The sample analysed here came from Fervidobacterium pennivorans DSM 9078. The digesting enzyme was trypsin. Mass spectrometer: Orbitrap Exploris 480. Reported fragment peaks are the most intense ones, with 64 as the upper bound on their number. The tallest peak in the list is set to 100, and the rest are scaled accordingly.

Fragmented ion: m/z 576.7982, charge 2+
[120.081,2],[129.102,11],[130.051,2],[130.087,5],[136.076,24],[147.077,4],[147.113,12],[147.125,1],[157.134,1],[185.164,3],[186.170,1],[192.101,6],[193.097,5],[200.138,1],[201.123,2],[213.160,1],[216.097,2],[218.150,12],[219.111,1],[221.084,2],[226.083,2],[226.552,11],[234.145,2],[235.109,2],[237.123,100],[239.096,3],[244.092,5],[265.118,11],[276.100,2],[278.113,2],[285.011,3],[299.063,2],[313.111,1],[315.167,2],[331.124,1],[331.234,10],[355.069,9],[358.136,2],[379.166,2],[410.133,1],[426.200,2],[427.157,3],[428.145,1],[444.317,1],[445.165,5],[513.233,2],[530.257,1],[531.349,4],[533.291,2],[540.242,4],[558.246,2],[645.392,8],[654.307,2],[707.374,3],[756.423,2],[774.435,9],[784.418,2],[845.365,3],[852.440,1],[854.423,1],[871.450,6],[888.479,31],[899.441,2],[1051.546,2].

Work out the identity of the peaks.
147.113 y1 +K, 218.150 y2 +A, 331.234 y3 +L, 444.317 y4 +I, 531.349 y5 +S, 645.392 y6 +N, 774.435 y7 +E, 888.479 y8 +N, 1051.546 y9 +Y, 265.118 b2 +TY, 129.102 y1-H2O, 130.087 y1-NH3, 200.138 y2-H2O, 201.123 y2-NH3, 756.423 y7-H2O, 871.450 y8-NH3, 237.123 a2, 216.097 int(NE-CO), 226.083 int(NE-H2O), 244.092 int(NE), 278.113 int(YN), 313.111 int(ENS-H2O), 315.167 int(NSI), 331.124 int(ENS), 358.136 int(NEN), 445.165 int(NENS), 136.076 imm. Y

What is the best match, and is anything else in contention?
TYNENSILAK
Match probability: 0.99

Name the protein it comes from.
Sugar phosphate isomerase involved in capsule formation (Ferpe_1863, H9UEH0), residues 119 to 128.

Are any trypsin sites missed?
No missed sites.